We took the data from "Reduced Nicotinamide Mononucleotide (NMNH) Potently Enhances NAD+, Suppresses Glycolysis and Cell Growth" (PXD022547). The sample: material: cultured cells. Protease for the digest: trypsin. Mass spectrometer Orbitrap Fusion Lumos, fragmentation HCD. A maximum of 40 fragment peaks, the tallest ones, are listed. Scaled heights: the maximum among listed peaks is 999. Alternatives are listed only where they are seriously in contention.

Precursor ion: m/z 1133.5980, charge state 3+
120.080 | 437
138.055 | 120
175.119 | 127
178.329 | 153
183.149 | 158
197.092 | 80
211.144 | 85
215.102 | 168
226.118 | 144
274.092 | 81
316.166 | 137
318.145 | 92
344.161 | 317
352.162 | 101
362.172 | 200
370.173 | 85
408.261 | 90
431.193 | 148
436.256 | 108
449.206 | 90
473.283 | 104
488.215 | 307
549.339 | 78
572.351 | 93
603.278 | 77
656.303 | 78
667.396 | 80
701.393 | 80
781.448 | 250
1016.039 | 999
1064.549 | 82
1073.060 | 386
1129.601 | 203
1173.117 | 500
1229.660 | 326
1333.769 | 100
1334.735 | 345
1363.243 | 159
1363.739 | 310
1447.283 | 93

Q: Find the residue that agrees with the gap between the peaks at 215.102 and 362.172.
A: A residue mass of 147.068, that of phenylalanine (F), matches the observed gap of 147.070.

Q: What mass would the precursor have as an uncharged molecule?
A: Take the m/z, subtract 1.00728, multiply what remains by 3, and you get 3397.772 Da.

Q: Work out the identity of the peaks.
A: 175.12 y1 +R, 473.28 y4 +AQV, 572.35 y5 +V, 701.39 y6 +E, 1333.77 y9 +FQK(tmt), 667.40 y9++, 781.45 y11++ +VE, 1016.04 y15++, 1073.06 y16++ +N, 1129.60 y17++ +L, 1173.12 y18++ +S, 1229.66 y19++ +L, 1334.74 y21++ +PI, 1363.24 y22++ +G, 1447.28 y24++ +PA, 215.10 b2 +(ac)-AT, 362.17 b3 +F, 449.21 b4 +S, 603.28 b6 +GP, 1064.55 y16-NH3++, 197.09 b2-H2O, 344.16 b3-H2O, 431.19 b4-H2O, 488.22 b5-H2O, 656.30 b7-H2O, 183.15 int PI-CO, 211.14 int PI, 226.12 int PQ, 436.26 int PAGPI, 549.34 int PAGPIL, 120.08 imm. F, 1363.74 y22++ isotope

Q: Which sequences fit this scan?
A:
#1 (ac)-ATFSGPAGPILSLNPQEDVEFQK(tmt)EVAQVR (99%)

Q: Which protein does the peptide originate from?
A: MKI67 FHA domain-interacting nucleolar phosphoprotein (NIFK, Q9BYG3), residues 2 to 30.

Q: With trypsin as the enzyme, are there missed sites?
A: Cleavage was missed after K23, for a total of 1.

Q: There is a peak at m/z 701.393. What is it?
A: m/z 701.393 is identified as y6, representing the last 6 residues (EVAQVR), charge 1+.